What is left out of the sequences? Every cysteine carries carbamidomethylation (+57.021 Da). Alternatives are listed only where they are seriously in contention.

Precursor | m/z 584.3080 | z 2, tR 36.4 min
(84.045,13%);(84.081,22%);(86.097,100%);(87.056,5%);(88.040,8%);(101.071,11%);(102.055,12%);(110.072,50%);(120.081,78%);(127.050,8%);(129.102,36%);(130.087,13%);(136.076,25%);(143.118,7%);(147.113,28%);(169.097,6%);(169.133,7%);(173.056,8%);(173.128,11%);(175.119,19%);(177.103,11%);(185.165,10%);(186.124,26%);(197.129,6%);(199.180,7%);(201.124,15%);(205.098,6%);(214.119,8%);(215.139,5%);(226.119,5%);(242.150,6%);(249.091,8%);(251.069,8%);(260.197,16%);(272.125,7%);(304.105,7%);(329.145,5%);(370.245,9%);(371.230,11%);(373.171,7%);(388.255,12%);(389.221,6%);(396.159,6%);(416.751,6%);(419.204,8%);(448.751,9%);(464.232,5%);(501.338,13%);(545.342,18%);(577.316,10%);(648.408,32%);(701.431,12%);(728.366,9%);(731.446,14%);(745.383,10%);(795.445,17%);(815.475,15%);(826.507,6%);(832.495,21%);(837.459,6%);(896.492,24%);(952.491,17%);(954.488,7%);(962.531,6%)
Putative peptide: GDVTM[Oxidation]FLQLK [0.99]
Modified residues: oxidation on M5
Chemical formula: C52H86N12O16S
Monoisotopic mass: 1166.6005 Da
Error: +0.8 ppm
Neutral mass: 1166.601 Da
Residues whose order the peaks leave open: G1-D2
Fragment annotation:
(84.045,13%) <imm. Q-17>;(84.081,22%) <imm. K-17>;(86.097,100%) <imm. L/I>;(87.056,5%) <?>;(88.040,8%) <imm. D>;(101.071,11%) <imm. Q>;(102.055,12%) <?>;(110.072,50%) <?>;(120.081,78%) <imm. F>;(127.050,8%) <?>;(129.102,36%) <y1-18>;(130.087,13%) <y1-17>;(136.076,25%) <?>;(143.118,7%) <?>;(147.113,28%) <y1>;(169.097,6%) <?>;(169.133,7%) <?>;(173.056,8%) <b2>;(173.128,11%) <int. VT-28>;(175.119,19%) <?>;(177.103,11%) <?>;(185.165,10%) <?>;(186.124,26%) <?>;(197.129,6%) <?>;(199.180,7%) <?>;(201.124,15%) <int. VT>;(205.098,6%) <?>;(214.119,8%) <?>;(215.139,5%) <?>;(226.119,5%) <?>;(242.150,6%) <int. LQ>;(249.091,8%) <int. TM[Oxidation]>;(251.069,8%) <?>;(260.197,16%) <y2>;(272.125,7%) <b3>;(304.105,7%) <?>;(329.145,5%) <?>;(370.245,9%) <y3-18>;(371.230,11%) <y3-17>;(373.171,7%) <b4>;(388.255,12%) <y3>;(389.221,6%) <int. FLQ>;(396.159,6%) <int. TM[Oxidation]F>;(416.751,6%) <y7-64^2+>;(419.204,8%) <?>;(448.751,9%) <y7^2+>;(464.232,5%) <?>;(501.338,13%) <y4>;(545.342,18%) <?>;(577.316,10%) <?>;(648.408,32%) <y5>;(701.431,12%) <?>;(728.366,9%) <?>;(731.446,14%) <y6-64>;(745.383,10%) <?>;(795.445,17%) <y6>;(815.475,15%) <?>;(826.507,6%) <?>;(832.495,21%) <y7-64>;(837.459,6%) <?>;(896.492,24%) <y7>;(952.491,17%) <?>;(954.488,7%) <?>;(962.531,6%) <?>
Probable second peptide in the scan: NVDFIIMGTR [z=2] - 175.119 (y1) | 214.119 (b2) | 329.145 (b3) | 464.232 (y4) | 577.316 (y5) | 952.491 (y8)

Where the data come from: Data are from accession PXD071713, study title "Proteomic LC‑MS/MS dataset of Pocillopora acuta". Organism(s): Pocillopora acuta. Experimental condition: material: whole larvae (pool of 10); time: planula larva. Enzyme used for proteolysis: trypsin. These are HCD spectra acquired on Q Exactive HF.